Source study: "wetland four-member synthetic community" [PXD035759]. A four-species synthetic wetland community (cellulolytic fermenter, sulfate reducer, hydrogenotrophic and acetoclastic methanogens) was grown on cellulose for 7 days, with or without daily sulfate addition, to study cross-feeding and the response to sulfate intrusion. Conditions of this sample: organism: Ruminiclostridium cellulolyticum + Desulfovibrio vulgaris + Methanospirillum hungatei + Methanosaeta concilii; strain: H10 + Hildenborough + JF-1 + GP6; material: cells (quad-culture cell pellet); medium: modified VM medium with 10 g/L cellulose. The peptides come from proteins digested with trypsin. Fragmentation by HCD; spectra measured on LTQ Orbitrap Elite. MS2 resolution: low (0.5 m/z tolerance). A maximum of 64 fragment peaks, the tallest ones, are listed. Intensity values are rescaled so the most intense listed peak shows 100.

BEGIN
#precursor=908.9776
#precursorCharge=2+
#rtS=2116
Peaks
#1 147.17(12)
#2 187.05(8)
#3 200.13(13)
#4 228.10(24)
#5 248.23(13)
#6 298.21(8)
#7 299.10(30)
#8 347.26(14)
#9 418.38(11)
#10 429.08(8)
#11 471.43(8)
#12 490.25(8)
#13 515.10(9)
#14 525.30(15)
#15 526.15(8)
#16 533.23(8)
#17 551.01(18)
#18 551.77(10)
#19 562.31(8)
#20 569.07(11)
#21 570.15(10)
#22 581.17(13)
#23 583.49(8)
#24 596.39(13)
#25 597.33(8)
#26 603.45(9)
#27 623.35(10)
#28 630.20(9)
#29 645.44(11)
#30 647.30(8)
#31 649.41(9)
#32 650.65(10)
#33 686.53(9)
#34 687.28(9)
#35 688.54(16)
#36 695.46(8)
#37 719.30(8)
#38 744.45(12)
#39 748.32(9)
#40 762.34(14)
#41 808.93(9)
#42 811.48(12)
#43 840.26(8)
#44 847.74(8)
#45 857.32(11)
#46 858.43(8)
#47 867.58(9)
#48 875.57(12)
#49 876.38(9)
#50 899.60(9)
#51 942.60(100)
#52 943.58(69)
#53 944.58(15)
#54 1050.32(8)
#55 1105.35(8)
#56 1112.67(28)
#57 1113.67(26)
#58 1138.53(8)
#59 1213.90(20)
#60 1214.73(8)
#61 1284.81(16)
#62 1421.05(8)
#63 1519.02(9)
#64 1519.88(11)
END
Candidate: NLASM[Oxidation]ATGIPAENIAVTK
Estimated confidence: 0.99
Elemental formula: C77H133N21O27S | Error: +0.3 ppm | Cleavages seen: 11 of 17 | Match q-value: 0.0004 | Protein: Flagellar M-ring protein FliF (Ccel_2051, B8I3Q4) | Protein positions: 390-407 | Neutral mass: 1815.941 Da | Stretches of unproven order: N1-L2, S4-M5, A6-T7, P10-E12, N13-I14
Peak labels: {"147.17": "y1 +K", "248.23": "y2 +T", "347.26": "y3 +V", "418.38": "y4 +A", "645.44": "y6 +NI", "942.60": "y9 +PAE", "1112.67": "y11 +GI", "1284.81": "y13 +AT", "228.10": "b2 +NL", "299.10": "b3 +A", "533.23": "b5 +SM[Oxidation]", "762.34": "b8 +ATG", "875.57": "b9 +I", "687.28": "b7-H2O", "744.45": "b8-H2O", "200.13": "a2", "943.58": "y9 isotope"}